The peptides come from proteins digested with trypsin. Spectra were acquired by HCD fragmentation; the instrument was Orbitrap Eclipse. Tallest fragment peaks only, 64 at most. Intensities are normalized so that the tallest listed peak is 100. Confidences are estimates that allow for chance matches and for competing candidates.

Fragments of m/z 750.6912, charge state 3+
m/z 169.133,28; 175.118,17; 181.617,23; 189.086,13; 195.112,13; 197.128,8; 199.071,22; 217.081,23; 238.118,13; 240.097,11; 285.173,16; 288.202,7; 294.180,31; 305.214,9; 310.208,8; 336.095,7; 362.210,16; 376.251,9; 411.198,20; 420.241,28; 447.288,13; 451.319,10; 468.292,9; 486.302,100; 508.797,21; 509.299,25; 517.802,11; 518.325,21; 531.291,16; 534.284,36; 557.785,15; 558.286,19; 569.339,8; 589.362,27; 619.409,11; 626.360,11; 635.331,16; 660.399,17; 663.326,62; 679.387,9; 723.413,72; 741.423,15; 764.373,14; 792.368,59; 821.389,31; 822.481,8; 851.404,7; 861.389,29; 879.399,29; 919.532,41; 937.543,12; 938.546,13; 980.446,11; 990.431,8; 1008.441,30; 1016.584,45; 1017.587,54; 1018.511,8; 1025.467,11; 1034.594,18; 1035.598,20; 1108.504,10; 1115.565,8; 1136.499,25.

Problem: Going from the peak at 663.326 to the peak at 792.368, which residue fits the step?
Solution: The gap equals 129.042 and corresponds to glutamate (E), which has a residue mass of 129.043.

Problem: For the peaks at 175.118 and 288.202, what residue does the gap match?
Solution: The two peaks differ by 113.084; this matches leucine or isoleucine (L/I), residue mass 113.084.

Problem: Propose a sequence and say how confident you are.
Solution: {"[+304.2071]-DNEESEQPPVPGT[+79.9663]PTLR": "98%"}

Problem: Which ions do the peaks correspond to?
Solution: PV-CO internal at 169.13; y(1) at 175.12; ES-CO internal at 189.09; PP internal at 195.11; PV internal at 197.13; ES-H2O internal at 199.07; ES internal at 217.08; y(5)-H3PO4^2 at 285.17; y(2) at 288.20; PPV internal at 294.18; tag ion at 305.21; PGT[+79.9663] internal at 336.10; y(7)-H3PO4^2 at 362.21; y(7)^2 at 411.20; b(1) at 420.24; y(4)-H2O at 468.29; y(4) at 486.30; y(10)-H3PO4^2 at 508.80; y(10)-H3PO4^2 13C at 509.30; b(2) at 534.28; y(10)^2 at 557.79; y(10)^2 13C at 558.29; y(5)-H3PO4 at 569.34; y(6)-H3PO4 at 626.36; a(3) at 635.33; b(3) at 663.33; y(7)-H3PO4 at 723.41; a(4) at 764.37; b(4) at 792.37; y(7) at 821.39; y(8)-H3PO4 at 822.48; a(5) at 851.40; b(5)-H2O at 861.39; b(5) at 879.40; y(9)-H3PO4 at 919.53; a(6) at 980.45; b(6)-H2O at 990.43; b(6) at 1008.44; y(10)-H3PO4 at 1016.58; y(10)-H3PO4 13C at 1017.59; a(7) at 1108.50; b(7) at 1136.50

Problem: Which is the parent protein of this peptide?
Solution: ATP-binding cassette sub-family C member 4 (ABCC4, O15439), residues 634 to 650.

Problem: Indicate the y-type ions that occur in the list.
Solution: y1, y2, y4, y7 and y10.

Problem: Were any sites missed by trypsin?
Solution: It has none.

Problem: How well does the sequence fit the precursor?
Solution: The theoretical value, m/z 750.6919, yields a relative error of -0.9 ppm.